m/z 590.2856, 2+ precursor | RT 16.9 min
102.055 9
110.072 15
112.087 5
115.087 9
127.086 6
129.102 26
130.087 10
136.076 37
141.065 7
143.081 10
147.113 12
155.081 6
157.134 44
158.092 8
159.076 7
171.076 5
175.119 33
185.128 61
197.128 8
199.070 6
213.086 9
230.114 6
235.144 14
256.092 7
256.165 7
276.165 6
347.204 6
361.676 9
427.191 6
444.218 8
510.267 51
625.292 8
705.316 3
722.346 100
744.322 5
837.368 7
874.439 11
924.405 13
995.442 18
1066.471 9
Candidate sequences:
  LAASDPDYATR (confidence 99%)
Elemental formula: C50H78N14O19 | Intensity explained: 76% | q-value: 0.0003 | Species: Phaeodactylum tricornutum | Observed mass: 1178.557 Da | Residues the ladder does not order: none
Peak identities: 112.087 imm. R-NH3, 115.087 internal AA-CO, 136.076 imm. Y, 141.065 internal AS-H2O, 143.081 internal AA, 157.134 a2+, 158.092 y1-NH3+, 159.076 internal AS, 175.119 y1+, 185.128 b2+, 213.086 internal DP, 230.114 internal AAS, 256.165 b3+, 276.165 y2+, 347.204 y3+, 361.676 y6++, 510.267 y4+, 625.292 y5+, 705.316 y6-NH3+, 722.346 y6+, 837.368 y7+, 924.405 y8+, 995.442 y9+, 1066.471 y10+

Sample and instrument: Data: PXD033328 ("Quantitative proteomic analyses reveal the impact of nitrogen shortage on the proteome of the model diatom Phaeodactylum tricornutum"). The origin of the sample is Phaeodactylum tricornutum. Sample details: strain: Pt1 CCMP2561; material: cells; time: 7 days. Digestion enzyme: trypsin. Fragmentation by HCD; spectra measured on Q Exactive HF.